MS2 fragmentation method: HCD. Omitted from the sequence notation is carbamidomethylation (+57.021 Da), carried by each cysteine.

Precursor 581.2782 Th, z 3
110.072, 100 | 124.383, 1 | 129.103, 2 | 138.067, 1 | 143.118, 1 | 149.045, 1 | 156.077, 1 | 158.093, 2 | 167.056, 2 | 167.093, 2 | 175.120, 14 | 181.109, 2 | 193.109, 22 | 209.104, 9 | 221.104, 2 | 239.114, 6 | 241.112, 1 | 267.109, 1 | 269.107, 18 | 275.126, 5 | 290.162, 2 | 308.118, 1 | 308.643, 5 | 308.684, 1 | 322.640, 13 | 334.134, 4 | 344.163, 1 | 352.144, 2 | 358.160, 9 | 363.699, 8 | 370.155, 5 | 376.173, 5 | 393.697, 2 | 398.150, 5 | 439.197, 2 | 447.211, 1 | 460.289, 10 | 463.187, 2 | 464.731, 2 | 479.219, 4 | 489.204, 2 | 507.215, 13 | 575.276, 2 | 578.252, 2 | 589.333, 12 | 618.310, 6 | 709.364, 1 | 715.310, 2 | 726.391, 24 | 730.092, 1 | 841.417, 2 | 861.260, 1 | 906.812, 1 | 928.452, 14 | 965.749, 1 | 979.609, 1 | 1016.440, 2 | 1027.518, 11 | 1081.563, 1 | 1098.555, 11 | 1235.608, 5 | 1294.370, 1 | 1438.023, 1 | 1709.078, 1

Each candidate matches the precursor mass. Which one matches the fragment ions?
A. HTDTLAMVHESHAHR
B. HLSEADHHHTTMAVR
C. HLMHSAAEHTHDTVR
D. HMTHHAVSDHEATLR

D - HMTHHAVSDHEATLR.

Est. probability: 0.99
Peak labels:
- 110.072: imm H
- 158.093: y1-NH3+
- 175.120: y1+
- 181.109: internal-HA-CO
- 209.104: internal-HA
- 221.104: internal-TH-H2O
- 239.114: internal-TH
- 241.112: a2+
- 267.109: internal-HE
- 269.107: b2+
- 275.126: internal-HH
- 322.640: b5++
- 352.144: b3-H2O+
- 358.160: b6++
- 363.699: y6++
- 370.155: b3+
- 376.173: internal-THH
- 439.197: internal-VSDH
- 447.211: internal-THHA
- 460.289: y4+
- 464.731: y8++
- 479.219: a4+
- 489.204: b4-H2O+
- 507.215: b4+
- 575.276: precursor-H2O+++
- 589.333: y5+
- 618.310: y11++
- 709.364: y6-NH3+
- 715.310: b6+
- 726.391: y6+
- 841.417: y7+
- 928.452: y8+
- 1016.440: b9+
- 1027.518: y9+
- 1098.555: y10+
- 1235.608: y11+